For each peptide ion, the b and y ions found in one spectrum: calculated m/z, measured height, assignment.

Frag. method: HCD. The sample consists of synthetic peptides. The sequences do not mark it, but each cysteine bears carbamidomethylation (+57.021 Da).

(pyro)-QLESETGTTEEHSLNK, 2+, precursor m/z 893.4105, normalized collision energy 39
147.113;23 "y1"
225.123;100 "b2"
261.156;58 "y2"
354.166;55 "b3"
374.240;21 "y3"
441.198;30 "b4"
461.272;55 "y4"
479.235;2 "y8 2+"
529.759;1 "y9 2+"
558.270;2 "y10 2+"
570.241;10 "b5"
598.331;50 "y5"
608.794;3 "y11 2+"
671.288;9 "b6"
727.373;19 "y6"
728.310;11 "b7"
829.357;2 "b8"
856.416;12 "y7"
957.464;18 "y8"
1058.511;8 "y9"
1115.533;22 "y10"
1216.580;13 "y11"
1325.549;2 "b12"
1345.623;2 "y12"
1432.655;2 "y13"

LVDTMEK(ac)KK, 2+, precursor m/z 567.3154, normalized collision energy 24
147.113;9 "y1"
213.160;34 "b2"
275.208;1 "y2"
328.187;12 "b3"
403.726;7 "y6 2+"
429.234;5 "b4"
445.313;7 "y3"
461.239;55 "y7 2+"
510.773;30 "y8 2+"
560.275;1 "b5"
574.356;12 "y4"
705.396;13 "y5"
806.444;20 "y6"
859.423;3 "b7"
921.471;100 "y7"
987.518;3 "b8"
1020.539;8 "y8"

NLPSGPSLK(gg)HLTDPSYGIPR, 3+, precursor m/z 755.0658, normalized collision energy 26
228.134;19 "b2"
272.172;4 "y2"
325.187;3 "b3"
395.216;3 "y7 2+"
442.277;1 "y4"
628.325;1 "y11 2+"
749.394;7 "y12 2+"
789.425;30 "y7"
897.979;7 "y15 2+"
904.452;4 "y8"
926.489;12 "y16 2+"
970.005;12 "y17 2+"
1005.500;7 "y9"
1018.532;100 "y18 2+"
1118.584;3 "y10"
1255.643;3 "y11"

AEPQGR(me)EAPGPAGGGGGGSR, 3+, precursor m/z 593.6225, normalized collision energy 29
201.087;16 "b2"
327.172;6 "b6 2+"
376.194;1 "y4"
386.688;28 "y10 2+"
427.212;1 "b8 2+"
433.215;3 "y5"
463.726;32 "y12 2+"
475.738;3 "b9 2+"
490.237;5 "y6"
504.249;3 "b10 2+"
547.258;11 "y7"
552.775;3 "b11 2+"
588.294;3 "b12 2+"
604.280;34 "y8"
616.805;1 "b13 2+"
653.337;8 "b6"
675.317;11 "y9"
677.335;14 "y16 2+"
741.364;9 "y17 2+"
772.370;6 "y10"
789.890;100 "y18 2+"
829.391;9 "y11"
853.416;14 "b8"
854.411;4 "y19 2+"
926.444;5 "y12"
1007.490;9 "b10"

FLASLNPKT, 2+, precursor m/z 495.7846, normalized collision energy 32
248.160;7 "y2"
261.160;34 "b2"
332.197;3 "b3"
345.213;55 "y3"
419.229;1 "b4"
459.256;12 "y4"
572.340;6 "y5"
659.372;24 "y6"
730.409;100 "y7"
843.493;14 "y8"

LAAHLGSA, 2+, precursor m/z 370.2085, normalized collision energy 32
177.087;38 "y2"
185.128;28 "b2"
234.108;4 "y3"
347.193;13 "y4"
393.224;100 "b4"
484.251;63 "y5"
506.309;10 "b5"
555.289;42 "y6"
563.330;7 "b6"
626.326;72 "y7"
650.362;4 "b7"

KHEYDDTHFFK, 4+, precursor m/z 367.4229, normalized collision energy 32
133.584;5 "b2 2+"
147.113;100 "y1"
198.106;3 "b3 2+"
266.161;19 "b2"
289.658;59 "y4 2+"
294.181;79 "y2"
337.151;5 "b5 2+"
340.182;51 "y5 2+"
358.163;3 "y8 3+"
394.664;5 "b6 2+"
395.204;12 "b3"
397.695;23 "y6 2+"
441.250;80 "y3"
446.863;1 "y10 3+"
455.209;27 "y7 2+"
513.717;5 "b8 2+"
536.740;1 "y8 2+"
558.267;4 "b4"
578.309;31 "y4"
673.294;5 "b5"
679.356;15 "y5"
788.321;4 "b6"
794.383;7 "y6"
889.369;4 "b7"
909.410;7 "y7"

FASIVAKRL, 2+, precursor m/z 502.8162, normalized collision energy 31
132.102;4 "y1"
219.113;41 "b2"
288.203;4 "y2"
293.705;10 "y5 2+"
306.145;26 "b3"
350.247;11 "y6 2+"
393.763;35 "y7 2+"
416.298;10 "y3"
419.229;3 "b4"
429.282;21 "y8 2+"
437.269;6 "b8 2+"
487.335;50 "y4"
586.404;97 "y5"
699.488;25 "y6"
786.520;100 "y7"
857.557;22 "y8"

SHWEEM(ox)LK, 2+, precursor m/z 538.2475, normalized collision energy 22
147.113;6 "y1"
225.098;100 "b2"
260.197;2 "y2"
407.232;3 "y3"
408.653;2 "b6 2+"
411.178;13 "b3"
494.731;21 "y7 2+"
536.275;6 "y4"
540.220;4 "b4"
665.317;17 "y5"
669.263;2 "b5"
816.298;3 "b6"
851.397;96 "y6"
929.382;5 "b7"